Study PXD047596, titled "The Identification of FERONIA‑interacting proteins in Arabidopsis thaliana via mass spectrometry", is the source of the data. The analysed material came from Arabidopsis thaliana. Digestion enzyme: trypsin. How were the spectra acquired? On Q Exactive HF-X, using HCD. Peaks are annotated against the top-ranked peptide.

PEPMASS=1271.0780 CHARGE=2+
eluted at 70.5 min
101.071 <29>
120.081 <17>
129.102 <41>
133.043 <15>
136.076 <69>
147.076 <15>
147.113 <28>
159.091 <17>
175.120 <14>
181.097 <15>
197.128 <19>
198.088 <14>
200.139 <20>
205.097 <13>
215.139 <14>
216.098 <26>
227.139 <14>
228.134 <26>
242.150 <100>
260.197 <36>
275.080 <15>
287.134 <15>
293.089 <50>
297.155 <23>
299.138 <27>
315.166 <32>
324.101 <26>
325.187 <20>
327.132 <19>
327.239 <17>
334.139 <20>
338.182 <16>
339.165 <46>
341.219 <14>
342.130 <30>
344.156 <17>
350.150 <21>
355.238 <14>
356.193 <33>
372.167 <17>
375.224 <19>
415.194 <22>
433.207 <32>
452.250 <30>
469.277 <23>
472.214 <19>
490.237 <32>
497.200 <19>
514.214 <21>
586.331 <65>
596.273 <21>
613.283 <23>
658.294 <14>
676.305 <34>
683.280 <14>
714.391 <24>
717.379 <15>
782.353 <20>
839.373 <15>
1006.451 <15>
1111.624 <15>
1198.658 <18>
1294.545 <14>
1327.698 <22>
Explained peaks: 147.113 is y1 +K; 260.197 is y2 +I; 375.224 is y3 +D; 717.379 is y6 +NLD; 1006.451 is y8 +C[+57.0215]E; 1294.545 is y10 +C[+57.0215]Q; 242.150 is b3 +AGL; 355.238 is b4 +L; 129.102 is y1-H2O; 101.071 is a2; 327.239 is a4; 133.043 is Imm-C(cam); 136.076 is Imm-Y
Sequence: AGLLTTADYNNLC[+57.0215]QC[+57.0215]ENLDDIK [0.90]
Modified residues: carbamidomethylation on C13 and carbamidomethylation on C15
Share of listed intensity explained: 26%
Bond coverage: 8 of 21
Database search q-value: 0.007
Precursor neutral mass: 2540.141 Da